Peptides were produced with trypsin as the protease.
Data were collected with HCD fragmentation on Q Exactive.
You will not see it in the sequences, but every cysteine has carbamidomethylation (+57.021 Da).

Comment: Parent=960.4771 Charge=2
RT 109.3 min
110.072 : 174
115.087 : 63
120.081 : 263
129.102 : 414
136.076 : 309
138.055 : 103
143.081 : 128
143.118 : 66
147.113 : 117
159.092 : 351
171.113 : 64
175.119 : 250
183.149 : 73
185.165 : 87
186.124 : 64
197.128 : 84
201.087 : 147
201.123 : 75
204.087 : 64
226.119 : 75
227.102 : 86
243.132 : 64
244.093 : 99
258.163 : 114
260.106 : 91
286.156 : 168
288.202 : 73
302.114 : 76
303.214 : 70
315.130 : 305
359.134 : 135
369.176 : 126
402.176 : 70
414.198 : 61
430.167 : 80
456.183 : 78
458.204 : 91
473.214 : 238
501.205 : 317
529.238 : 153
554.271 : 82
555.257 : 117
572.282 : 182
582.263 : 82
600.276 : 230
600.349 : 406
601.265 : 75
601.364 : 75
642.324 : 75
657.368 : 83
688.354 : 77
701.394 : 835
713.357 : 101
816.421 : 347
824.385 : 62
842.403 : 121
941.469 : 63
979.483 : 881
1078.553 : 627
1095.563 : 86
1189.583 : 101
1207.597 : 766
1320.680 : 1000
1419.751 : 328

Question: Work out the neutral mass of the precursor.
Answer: Multiplying (m/z − 1.00728) by 2 gives a neutral mass of 1918.940 Da.

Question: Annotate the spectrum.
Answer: y1 (175.12) | y2 (288.20) | y5 (600.35) | y6 (701.39) | y7 (816.42) | y8 (979.48) | y9 (1078.55) | y10 (1207.60) | y11 (1320.68) | y12 (1419.75) | b2 (143.08) | b4 (315.13) | b5 (501.21) | b6 (600.28) | b7 (713.36) | b8 (842.40) | b9 (941.47) | y10-H2O (1189.58) | b6-H2O (582.26) | b8-H2O (824.39) | a2 (115.09) | a5 (473.21) | a6 (572.28) | internal LE (243.13) | internal AGD (244.09) | internal WV (286.16) | internal DW (302.11) | internal GDW (359.13) | internal TPSQ (414.20) | internal GDWV (458.20) | immonium Y (136.08) | immonium W (159.09)

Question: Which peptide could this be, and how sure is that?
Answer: AAGDWVLEVYDTPSQLR, probability 99%

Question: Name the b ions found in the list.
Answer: b2, b4, b5, b6, b7, b8 and b9.